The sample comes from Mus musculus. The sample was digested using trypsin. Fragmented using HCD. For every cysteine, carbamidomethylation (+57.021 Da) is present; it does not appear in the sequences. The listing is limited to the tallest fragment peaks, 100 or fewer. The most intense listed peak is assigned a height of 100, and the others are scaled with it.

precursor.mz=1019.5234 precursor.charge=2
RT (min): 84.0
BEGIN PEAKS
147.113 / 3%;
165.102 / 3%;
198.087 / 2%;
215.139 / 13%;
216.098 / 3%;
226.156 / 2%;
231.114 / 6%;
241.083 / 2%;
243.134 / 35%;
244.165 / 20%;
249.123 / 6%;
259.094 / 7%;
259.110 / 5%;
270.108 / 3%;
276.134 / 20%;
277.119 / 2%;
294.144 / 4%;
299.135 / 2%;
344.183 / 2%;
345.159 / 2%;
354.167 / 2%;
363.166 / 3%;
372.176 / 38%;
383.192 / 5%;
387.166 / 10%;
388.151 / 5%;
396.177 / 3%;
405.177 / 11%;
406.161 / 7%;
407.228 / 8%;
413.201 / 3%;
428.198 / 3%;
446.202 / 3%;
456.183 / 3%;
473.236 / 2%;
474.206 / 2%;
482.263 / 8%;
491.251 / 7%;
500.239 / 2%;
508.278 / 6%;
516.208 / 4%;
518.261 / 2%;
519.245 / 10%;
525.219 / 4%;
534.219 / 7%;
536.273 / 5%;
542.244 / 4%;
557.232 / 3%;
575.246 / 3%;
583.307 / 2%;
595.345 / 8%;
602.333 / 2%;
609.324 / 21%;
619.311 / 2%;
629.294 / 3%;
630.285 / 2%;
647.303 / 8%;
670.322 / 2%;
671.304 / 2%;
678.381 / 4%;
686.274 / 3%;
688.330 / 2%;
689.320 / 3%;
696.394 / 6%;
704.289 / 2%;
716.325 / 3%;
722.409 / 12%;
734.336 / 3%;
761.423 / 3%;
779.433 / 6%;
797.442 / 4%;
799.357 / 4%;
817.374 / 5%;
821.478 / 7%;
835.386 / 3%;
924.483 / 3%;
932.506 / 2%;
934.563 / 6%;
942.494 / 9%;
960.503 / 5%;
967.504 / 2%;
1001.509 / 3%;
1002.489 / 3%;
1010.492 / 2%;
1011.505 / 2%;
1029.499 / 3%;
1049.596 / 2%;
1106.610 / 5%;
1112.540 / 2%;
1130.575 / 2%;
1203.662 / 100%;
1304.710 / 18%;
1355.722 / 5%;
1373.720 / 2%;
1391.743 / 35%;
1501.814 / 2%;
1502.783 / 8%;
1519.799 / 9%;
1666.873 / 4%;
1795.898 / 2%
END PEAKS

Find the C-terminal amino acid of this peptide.
K = lysine.

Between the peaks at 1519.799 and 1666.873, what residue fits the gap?
That is a gap of 147.074, so it matches phenylalanine (F) (residue mass 147.068).

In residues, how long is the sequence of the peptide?
The peptide has 18 residues.

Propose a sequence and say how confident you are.
IEEFQSTPGDIVITTYPK
Conf.: near certain, 99%

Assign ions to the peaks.
147.113 [y1] | 198.087 [int(QS-H2O)] | 215.139 [a2] | 216.098 [int(QS)] | 226.156 [y2-H2O] | 241.083 [int(EE-H2O)] | 243.134 [b2] | 244.165 [y2] | 249.123 [int(EF-CO)] | 259.094 [int(EE)] | 259.110 [int(EF-H2O)] | 270.108 [int(PGD)] | 276.134 [int(FQ)] | 277.119 [int(EF)] | 344.183 [a3] | 345.159 [int(FQS-H2O)] | 354.167 [b3-H2O] | 363.166 [int(FQS)] | 372.176 [b3] | 383.192 [int(PGDI)] | 387.166 [int(EFQ-H2O)] | 388.151 [int(EEF-H2O)] | 405.177 [int(EFQ)] | 406.161 [int(EEF)] | 407.228 [y3] | 482.263 [int(PGDIV)] | 491.251 [y4-NH3] | 508.278 [y4] | 519.245 [b4] | 534.219 [int(EEFQ)] | 595.345 [int(PGDIVI)] | 602.333 [y11^2+] | 609.324 [y5] | 619.311 [a5] | 629.294 [b5-H2O] | 647.303 [b5] | 716.325 [b6-H2O] | 722.409 [y6] | 734.336 [b6] | 817.374 [b7-H2O] | 821.478 [y7] | 835.386 [b7] | 934.563 [y8] | 1049.596 [y9] | 1106.610 [y10] | 1203.662 [y11] | 1304.710 [y12] | 1373.720 [y13-H2O] | 1391.743 [y13] | 1502.783 [y14-NH3] | 1519.799 [y14] | 1666.873 [y15] | 1795.898 [y16]

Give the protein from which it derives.
Sulfotransferase 1B1 (Sult1b1, Q9QWG7), residues 31 to 48.

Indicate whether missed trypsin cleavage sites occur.
Missed sites: 0.

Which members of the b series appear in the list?
b2, b3, b4, b5, b6 and b7.

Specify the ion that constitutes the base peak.
The ion observed at m/z 1203.662 is y11. It represents the last 11 residues (PGDIVITTYPK), charge 1+.